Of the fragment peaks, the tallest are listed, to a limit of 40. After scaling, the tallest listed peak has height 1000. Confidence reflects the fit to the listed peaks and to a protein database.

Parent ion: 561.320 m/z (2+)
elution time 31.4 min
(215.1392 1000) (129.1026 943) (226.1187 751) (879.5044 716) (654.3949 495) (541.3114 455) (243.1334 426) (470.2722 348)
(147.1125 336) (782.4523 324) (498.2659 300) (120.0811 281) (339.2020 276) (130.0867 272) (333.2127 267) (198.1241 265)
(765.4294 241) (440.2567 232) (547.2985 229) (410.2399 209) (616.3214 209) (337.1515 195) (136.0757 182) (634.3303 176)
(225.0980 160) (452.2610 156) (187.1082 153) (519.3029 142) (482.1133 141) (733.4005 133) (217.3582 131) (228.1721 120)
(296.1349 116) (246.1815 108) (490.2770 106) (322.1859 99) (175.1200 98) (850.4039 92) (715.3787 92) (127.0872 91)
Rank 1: IEPQLAHSVK (prob. 99%)
Mods: none
Molecular formula: C50H84N14O15
Calculated monoisotopic mass: 1120.6241 Da
Explained intensity: 80%
Bond coverage: 8 of 9
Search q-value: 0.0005
Order taken from the database: I1-E2
Peak labels:
129.1026 → y1-H2O
130.0867 → y1-NH3
147.1125 → y1
187.1082 → internal SV
198.1241 → internal PQ-CO
215.1392 → a2
225.0980 → internal HS
226.1187 → internal PQ
228.1721 → y2-H2O
243.1334 → b2
246.1815 → y2
296.1349 → internal AHS
322.1859 → internal LAH
333.2127 → y3
339.2020 → internal PQL
410.2399 → internal PQLA
440.2567 → y8++
452.2610 → y4-H2O
470.2722 → y4
541.3114 → y5
547.2985 → internal PQLAH
634.3303 → internal PQLAHS
654.3949 → y6
765.4294 → y7-NH3
782.4523 → y7
879.5044 → y8

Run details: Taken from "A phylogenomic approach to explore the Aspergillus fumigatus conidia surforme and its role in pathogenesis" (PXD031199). Experimental condition: material: conidial surface peptides (trypsin shaving); medium: potato dextrose agar. Digestion was done with trypsin. The data come from Q Exactive HF.